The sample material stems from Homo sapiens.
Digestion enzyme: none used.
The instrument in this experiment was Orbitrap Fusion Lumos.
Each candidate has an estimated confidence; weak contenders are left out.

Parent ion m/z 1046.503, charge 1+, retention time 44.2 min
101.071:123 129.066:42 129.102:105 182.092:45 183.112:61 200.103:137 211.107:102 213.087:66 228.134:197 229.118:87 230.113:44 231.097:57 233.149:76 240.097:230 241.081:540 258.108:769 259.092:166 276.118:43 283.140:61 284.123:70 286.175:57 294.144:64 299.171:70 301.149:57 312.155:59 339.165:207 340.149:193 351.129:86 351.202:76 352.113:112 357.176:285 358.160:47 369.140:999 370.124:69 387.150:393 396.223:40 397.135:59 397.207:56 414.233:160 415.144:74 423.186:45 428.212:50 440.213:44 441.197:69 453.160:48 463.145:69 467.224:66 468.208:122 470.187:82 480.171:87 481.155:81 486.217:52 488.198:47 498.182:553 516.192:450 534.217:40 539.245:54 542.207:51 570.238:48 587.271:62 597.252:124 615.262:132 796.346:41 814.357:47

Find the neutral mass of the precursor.
Using (m/z − 1.00728) × 1, the mass is 1045.496 Da.

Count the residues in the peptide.
It has 9 residues.

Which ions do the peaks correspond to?
233.15 is y2 +TL | 259.09 is b2 +EE | 387.15 is b3 +Q | 516.19 is b4 +E | 615.26 is b5 +V | 814.36 is b7 +QA | 286.18 is y3-18 | 414.23 is y4-18 | 498.18 is b4-18 | 597.25 is b5-18 | 796.35 is b7-18 | 231.10 is a2 | 488.20 is a4 | 283.14 is internal QAT-18 | 299.17 is internal VQA | 301.15 is internal QAT | 339.17 is internal QEV-18 | 357.18 is internal QEV | 428.21 is internal EVQA | 486.22 is internal EQEV | 101.07 is imm Q

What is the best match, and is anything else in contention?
{"EEQEVQATL": "99%"}